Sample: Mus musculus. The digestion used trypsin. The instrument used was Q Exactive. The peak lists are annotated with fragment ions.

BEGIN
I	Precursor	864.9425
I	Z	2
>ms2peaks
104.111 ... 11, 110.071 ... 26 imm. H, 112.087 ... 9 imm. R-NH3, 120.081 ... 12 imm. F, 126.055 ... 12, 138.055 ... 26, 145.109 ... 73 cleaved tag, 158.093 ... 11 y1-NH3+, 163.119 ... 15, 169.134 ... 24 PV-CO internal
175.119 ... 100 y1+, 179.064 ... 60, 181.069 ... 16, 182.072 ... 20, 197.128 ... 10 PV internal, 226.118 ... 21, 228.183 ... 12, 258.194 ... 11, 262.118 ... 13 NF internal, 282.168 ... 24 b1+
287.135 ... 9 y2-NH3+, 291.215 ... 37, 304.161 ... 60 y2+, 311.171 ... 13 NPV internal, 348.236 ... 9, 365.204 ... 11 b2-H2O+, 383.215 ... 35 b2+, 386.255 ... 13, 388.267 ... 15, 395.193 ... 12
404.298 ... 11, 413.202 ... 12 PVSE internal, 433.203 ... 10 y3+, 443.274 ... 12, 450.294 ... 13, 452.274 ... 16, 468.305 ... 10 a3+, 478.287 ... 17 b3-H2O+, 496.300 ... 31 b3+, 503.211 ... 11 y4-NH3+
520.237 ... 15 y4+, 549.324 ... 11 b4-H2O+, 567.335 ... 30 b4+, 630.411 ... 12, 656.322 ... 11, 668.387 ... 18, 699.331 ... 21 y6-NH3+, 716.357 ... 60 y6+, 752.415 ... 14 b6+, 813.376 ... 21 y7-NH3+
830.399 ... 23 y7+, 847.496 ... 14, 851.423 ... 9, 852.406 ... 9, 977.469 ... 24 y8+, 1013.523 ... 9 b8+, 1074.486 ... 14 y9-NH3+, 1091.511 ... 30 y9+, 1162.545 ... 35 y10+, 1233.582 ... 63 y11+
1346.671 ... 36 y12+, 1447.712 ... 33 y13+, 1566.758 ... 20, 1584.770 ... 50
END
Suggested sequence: (+144.10)-HTLAANFNPVSEER (prob. 99%)
Formula: C72[13C]3H117N22[15N]O24
Monoisotopic mass: 1727.8713 Da
Mass error: -0.5 ppm
Matched intensity: 66%
Bonds covered: 12 of 13
From protein: Cation-dependent mannose-6-phosphate receptor (M6pr, P24668)
Organism: Mus musculus